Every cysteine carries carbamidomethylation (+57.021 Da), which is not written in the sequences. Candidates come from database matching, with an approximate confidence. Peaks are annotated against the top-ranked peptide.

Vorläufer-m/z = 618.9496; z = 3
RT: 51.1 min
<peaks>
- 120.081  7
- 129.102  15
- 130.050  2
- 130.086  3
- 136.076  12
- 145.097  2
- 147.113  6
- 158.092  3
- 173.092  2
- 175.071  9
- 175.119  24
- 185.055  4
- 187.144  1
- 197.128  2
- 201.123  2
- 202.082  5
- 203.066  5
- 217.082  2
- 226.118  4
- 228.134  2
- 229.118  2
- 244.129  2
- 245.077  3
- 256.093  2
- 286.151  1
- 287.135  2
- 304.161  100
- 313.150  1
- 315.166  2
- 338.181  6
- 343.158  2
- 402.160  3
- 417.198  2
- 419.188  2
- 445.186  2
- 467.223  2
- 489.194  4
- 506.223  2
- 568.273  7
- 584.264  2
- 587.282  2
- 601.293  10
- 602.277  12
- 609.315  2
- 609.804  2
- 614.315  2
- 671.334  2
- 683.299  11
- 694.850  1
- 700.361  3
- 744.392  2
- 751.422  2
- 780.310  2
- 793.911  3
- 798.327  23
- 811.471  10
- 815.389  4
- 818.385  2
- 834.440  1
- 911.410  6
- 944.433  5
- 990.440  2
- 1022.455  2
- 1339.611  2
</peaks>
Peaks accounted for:
- 175.119: y1+
- 338.181: y2+
- 467.223: y3+
- 568.273: y4+
- 683.299: y5+
- 798.327: y6+
- 911.410: y7+
- 1339.611: y11+
- 203.066: b2+
- 587.282: b6+
- 700.361: b7+
- 815.389: b8+
- 944.433: b9+
- 158.092: y1-NH3+
- 780.310: y6-H2O+
- 818.385: y14-NH3++
- 185.055: b2-H2O+
- 256.093: b3-H2O+
- 175.071: a2+
- 136.076: Imm-Y
Best candidate: DSANKALDQ(+0.98)LDDTEYR, 0.99
From protein: Apolipoprotein A-I (LOC127362115, A0A8P4GDQ8)
Neutral mass: 1853.827 Da

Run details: The sample material stems from Dicentrarchus labrax. Experimental condition: material: blood serum. Enzyme used for proteolysis: trypsin. Note that the instrument was Orbitrap Exploris 480.